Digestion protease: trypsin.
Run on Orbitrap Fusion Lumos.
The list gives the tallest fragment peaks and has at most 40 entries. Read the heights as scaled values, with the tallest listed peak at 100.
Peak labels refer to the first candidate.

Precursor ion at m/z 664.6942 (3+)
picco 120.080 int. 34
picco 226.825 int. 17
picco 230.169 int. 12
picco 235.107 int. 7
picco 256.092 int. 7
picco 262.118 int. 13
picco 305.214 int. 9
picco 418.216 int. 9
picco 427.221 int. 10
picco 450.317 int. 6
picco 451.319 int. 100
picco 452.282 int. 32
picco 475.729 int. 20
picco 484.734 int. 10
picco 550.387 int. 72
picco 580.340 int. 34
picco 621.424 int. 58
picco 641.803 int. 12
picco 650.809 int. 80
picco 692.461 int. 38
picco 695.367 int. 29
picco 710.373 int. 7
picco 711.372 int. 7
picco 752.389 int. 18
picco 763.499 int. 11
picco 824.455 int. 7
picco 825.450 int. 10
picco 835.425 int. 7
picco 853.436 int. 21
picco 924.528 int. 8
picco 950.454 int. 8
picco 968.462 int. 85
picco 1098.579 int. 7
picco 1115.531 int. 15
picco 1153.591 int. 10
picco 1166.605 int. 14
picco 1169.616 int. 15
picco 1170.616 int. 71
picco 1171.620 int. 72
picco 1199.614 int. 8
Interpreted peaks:
120.08 immonium F
262.12 internal FN
305.21 cleaved tag
451.32 y1
452.28 b1
550.39 y2
580.34 b2
621.42 y3
692.46 y4
695.37 b3
752.39 b4
763.50 y5
835.43 b5-H2O
853.44 b5
950.45 b6-H2O
968.46 b6
1115.53 b7
Matches:
* (+304.21)-FQDGTDFNAAAVK(+304.21) [very high]
Chemical formula: C77[13C]14H140N18[15N]4O27
Calculated mass: 1991.0609 Da
Mass error: -0.1 ppm
Explained intensity: 58%
Backbone bonds with an ion: 12 of 12
Neutral mass: 1991.061 Da
Residues the ladder does not order: none